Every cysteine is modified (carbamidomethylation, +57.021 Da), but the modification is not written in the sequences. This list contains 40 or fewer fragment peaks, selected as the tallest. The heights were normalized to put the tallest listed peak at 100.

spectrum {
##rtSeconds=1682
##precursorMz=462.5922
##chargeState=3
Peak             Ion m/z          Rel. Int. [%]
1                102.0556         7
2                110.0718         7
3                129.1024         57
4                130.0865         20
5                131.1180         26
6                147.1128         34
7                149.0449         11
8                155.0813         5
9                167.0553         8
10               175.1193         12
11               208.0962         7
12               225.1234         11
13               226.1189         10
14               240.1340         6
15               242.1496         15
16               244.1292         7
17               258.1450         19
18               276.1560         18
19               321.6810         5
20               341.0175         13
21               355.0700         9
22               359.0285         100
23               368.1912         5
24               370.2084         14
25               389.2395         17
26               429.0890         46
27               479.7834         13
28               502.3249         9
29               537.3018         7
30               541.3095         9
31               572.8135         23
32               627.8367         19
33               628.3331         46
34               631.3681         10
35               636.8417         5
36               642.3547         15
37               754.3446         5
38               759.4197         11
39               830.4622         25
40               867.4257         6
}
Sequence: IQADKAQEILEK, probability 99%
Mods: none; Molecular formula: C60H104N16O21; Theoretical neutral mass: 1384.7562 Da; Precursor error: -1.0 ppm; Share of listed intensity explained: 55%; Bonds covered: 11 of 11; Protein match: Uncharacterized protein (FRAAL6767, Q0RAZ8); Position in protein: 140-151; Stretches of unproven order: none
What each peak is:
mz,ion
129.1024,y1-H2O
628.3331,y11-NH3 2+
147.1128,y1
830.4622,y7
572.8135,y10 2+
130.0865,y1-NH3
627.8367,y11-H2O 2+
258.1450,y2-H2O
276.1560,y2
389.2395,y3
242.1496,b2
479.7834,y8 2+
759.4197,y6
225.1234,b2-NH3
631.3681,y5
502.3249,y4
537.3018,y9 2+
244.1292,DK internal
102.0556,immonium E
867.4257,b8-NH3
636.8417,y11 2+

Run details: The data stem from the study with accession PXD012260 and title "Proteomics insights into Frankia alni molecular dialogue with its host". The sample derives from Frankia alni ACN14a. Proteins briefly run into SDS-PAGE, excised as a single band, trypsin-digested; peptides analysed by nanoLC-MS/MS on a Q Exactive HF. Experimental condition: strain: ACN14a. Digestion: trypsin.